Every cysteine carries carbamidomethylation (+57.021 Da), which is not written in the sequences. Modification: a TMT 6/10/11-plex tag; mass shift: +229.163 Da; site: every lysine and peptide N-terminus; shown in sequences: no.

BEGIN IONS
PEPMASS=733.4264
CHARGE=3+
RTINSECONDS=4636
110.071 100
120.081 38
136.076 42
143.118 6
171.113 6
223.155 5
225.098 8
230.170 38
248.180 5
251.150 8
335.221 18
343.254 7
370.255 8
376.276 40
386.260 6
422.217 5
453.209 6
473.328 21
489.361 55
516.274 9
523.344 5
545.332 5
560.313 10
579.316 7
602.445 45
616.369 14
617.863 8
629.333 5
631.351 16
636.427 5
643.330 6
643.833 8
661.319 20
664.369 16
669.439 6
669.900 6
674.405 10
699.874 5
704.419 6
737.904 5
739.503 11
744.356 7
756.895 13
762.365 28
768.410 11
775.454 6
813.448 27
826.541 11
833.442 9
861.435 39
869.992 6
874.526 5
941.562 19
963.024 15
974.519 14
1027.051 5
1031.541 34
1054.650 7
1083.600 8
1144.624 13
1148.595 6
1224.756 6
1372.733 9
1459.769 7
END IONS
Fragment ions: y1 376.276, y2 489.361, y3 602.445, y4 739.503, y4²⁺ 370.255, y5 826.541, y6 941.562, y7 1054.650, y9 1224.756, b2 386.260, b4 661.319, b5 762.365, b6 861.435, b7 974.519, b8 1031.541, b9 1144.624, b11 1372.733, b12 1459.769, b5-H2O 744.356, a6 833.442, LG-CO internal 143.118, LG internal 171.113, HL-CO internal 223.155, SH internal 225.098, HL internal 251.150, LDSH internal 453.209, H immonium 110.071, tag ion 230.170
Peptide: GVCDTVLGLLDSHLIK
Chance of being right: 0.99
Mods: only the fixed ones; Chemical formula: C92[13C]8H170N22[15N]2O28S; Error: +1.2 ppm; Share of listed intensity explained: 59%; Protein match: 14-3-3 protein sigma (Sfn, O70456); Taxon: Mus musculus

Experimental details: The sample was obtained from Mus musculus. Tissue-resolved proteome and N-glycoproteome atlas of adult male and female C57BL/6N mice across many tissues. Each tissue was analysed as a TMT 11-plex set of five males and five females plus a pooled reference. The proteins were cleaved with trypsin. Instrument = Orbitrap Exploris 240; fragmentation = HCD.